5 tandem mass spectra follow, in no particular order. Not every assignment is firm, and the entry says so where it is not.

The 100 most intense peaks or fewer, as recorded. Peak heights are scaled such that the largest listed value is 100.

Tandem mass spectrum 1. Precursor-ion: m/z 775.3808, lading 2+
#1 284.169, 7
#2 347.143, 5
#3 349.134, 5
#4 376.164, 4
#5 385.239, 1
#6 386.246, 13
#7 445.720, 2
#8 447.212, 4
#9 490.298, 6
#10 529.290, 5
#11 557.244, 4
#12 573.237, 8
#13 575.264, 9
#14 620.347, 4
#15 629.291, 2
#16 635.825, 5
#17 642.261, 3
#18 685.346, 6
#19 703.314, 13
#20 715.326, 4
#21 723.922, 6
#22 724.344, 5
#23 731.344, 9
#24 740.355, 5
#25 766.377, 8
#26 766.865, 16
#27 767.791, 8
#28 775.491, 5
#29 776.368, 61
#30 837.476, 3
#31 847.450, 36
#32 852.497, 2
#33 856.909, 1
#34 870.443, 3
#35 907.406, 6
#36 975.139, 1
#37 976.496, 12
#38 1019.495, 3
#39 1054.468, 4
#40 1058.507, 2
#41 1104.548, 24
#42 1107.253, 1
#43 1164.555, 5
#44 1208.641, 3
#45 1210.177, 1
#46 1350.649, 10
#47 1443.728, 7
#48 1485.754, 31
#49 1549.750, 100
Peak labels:
mz,ion
490.298,y3 +K(+86.04)TR
847.450,y6 +DLE
976.496,y7 +E
1104.548,y8 +Q
1350.649,y10 +M(+15.99)V
347.143,b3 +AQM(+15.99)
703.314,b6 +VQE
731.344,y11-NH3^2+
557.244,b5-NH3
629.291,b10-NH3^2+
766.377,parent-H2O^2+
766.865,parent-NH3^2+
1549.750,parent
Peptide: AQM(+15.99)VQEDLEK(+86.04)TR [0.90]
Elemental formula: C63H108N18O25S
Source protein: Moesin (Msn, P26041)
Protein positions: 449-460

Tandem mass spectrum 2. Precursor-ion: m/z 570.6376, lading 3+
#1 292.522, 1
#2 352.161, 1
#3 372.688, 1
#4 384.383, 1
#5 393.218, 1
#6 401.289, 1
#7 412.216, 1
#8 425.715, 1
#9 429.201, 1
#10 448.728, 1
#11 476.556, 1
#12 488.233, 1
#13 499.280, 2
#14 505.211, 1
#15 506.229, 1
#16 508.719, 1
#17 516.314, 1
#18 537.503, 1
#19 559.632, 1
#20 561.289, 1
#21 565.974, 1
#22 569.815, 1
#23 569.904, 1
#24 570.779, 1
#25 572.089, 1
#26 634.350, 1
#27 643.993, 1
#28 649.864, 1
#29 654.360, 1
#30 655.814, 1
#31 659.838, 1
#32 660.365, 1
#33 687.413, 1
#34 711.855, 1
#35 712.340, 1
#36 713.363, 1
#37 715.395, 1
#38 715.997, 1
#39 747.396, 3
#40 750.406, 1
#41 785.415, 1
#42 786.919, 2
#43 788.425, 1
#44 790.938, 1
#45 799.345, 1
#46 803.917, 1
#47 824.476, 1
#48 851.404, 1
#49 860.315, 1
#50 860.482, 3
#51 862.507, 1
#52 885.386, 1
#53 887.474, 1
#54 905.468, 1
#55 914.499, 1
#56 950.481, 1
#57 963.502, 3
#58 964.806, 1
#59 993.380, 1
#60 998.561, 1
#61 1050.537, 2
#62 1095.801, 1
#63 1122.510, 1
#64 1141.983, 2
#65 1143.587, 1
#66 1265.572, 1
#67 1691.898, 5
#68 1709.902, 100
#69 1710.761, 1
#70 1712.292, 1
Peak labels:
mz,ion
401.289,y3 +LLR
516.314,y4 +D
660.365,y6 +SG
747.396,y7 +S
860.482,y8 +L
499.280,y9^2+ +H
786.919,y13^2+
713.363,b5
425.715,b6^2+ +H
963.502,b7 +L
1050.537,b8 +S
711.855,b12^2+
1709.902,parent
Peptide: HFELK(+58.01)HLSSGDLLR [0.35]

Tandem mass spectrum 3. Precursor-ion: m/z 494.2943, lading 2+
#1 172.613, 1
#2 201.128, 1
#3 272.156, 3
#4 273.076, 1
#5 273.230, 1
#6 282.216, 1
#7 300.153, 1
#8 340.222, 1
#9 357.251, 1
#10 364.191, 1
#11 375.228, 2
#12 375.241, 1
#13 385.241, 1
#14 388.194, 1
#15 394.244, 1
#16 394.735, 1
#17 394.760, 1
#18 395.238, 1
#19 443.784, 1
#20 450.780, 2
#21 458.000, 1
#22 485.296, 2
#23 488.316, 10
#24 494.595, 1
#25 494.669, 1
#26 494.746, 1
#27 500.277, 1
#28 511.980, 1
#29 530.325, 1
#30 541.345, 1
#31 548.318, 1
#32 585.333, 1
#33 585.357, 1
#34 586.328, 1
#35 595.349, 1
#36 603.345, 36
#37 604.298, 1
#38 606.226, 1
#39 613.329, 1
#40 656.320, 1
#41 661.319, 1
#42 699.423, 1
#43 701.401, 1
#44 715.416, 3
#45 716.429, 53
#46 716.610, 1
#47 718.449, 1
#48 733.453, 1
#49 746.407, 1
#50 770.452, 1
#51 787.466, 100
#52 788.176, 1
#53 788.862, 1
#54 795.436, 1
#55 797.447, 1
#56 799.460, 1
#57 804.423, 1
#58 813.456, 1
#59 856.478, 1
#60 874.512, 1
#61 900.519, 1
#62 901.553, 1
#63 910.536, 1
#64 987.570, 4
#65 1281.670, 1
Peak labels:
mz,ion
375.241,y2 +K(+72.02)R
488.316,y3 +L
603.345,y4 +D
716.429,y5 +L
787.466,y6 +A
394.244,y6^2+
450.780,y7^2+ +L
272.156,b3 +SLA
385.241,b4 +L
500.277,b5 +D
813.456,b7 +LK(+72.02)
585.333,y4-H2O
586.328,y4-NH3
770.452,y6-NH3
595.349,b6-H2O
357.251,a4
485.296,parent-H2O^2+
300.153,internal-ALD
Peptide: SLALDLK(+72.02)R [0.75]

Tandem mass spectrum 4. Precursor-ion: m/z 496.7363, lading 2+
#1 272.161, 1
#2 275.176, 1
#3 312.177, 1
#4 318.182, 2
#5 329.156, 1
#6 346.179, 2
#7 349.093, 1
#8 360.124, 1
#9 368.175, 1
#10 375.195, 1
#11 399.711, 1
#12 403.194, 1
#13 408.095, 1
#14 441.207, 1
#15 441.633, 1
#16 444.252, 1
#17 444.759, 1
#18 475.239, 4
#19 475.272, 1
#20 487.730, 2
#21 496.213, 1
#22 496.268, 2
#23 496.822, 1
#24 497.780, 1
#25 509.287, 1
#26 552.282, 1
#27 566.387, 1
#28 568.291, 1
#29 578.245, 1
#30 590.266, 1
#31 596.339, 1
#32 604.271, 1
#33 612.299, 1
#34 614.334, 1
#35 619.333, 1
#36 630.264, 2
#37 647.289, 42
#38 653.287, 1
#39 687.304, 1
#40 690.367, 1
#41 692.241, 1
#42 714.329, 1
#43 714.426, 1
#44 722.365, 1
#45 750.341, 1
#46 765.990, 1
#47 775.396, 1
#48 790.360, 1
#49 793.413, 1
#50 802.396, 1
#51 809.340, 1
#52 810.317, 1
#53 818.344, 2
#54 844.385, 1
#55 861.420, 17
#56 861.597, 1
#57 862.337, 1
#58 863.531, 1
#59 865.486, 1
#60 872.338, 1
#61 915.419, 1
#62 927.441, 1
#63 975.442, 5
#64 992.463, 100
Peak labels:
mz,ion
312.177,y2 +HR
475.239,y3 +Y
590.266,y4 +D
647.289,y5 +G
861.420,y6 +K(+86.04)
346.179,b2 +MK(+86.04)
818.344,b6
630.264,y5-NH3
329.156,b2-NH3
318.182,a2
790.360,a6
487.730,parent-H2O^2+
992.463,parent
272.161,internal-K(+86.04)G
Peptide: MK(+86.04)GDYHR [0.90]
Elemental formula: C42H65N13O13S
Source protein: 14-3-3 protein epsilon (Ywhae, P62259)
Protein positions: 124-130

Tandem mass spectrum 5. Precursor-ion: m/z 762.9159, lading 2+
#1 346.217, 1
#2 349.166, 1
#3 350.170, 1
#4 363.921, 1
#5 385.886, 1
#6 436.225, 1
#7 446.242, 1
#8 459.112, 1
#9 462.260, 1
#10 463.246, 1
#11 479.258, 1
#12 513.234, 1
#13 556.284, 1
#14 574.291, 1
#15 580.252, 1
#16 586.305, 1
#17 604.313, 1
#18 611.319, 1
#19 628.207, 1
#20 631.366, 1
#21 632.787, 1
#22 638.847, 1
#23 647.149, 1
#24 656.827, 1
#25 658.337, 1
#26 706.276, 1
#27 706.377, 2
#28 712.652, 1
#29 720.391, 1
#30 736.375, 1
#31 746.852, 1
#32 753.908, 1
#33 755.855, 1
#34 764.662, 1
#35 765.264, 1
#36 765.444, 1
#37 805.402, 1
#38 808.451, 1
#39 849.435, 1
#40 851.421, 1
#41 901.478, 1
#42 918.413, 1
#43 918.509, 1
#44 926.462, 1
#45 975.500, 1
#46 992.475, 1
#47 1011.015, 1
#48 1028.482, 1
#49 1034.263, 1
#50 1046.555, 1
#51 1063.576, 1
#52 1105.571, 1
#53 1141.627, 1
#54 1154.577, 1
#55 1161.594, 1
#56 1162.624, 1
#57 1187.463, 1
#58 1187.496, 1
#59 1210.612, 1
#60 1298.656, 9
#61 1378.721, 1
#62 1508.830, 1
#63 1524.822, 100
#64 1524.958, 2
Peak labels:
mz,ion
349.166,y3 +SDK
462.260,y4 +L
918.509,y7 +IEK(+86.04)
1046.555,y8 +Q
1161.594,y9 +D
1298.656,y10 +H
706.377,y11^2+ +L
479.258,b4
720.391,b6 +QI
849.435,b7 +E
1063.576,b8 +K(+86.04)
1378.721,b11 +LSD
901.478,y7-NH3
346.217,b3-H2O
753.908,parent-H2O^2+
1524.822,parent
Peptide: LLHDQIEK(+86.04)LSDK [0.35]

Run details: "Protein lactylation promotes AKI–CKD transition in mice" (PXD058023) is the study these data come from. Taxon: Mus musculus. The protein sample was treated with trypsin for digestion. Recorded on timsTOF Pro. Charge deconvolution was applied to those fragments whose charge was readable.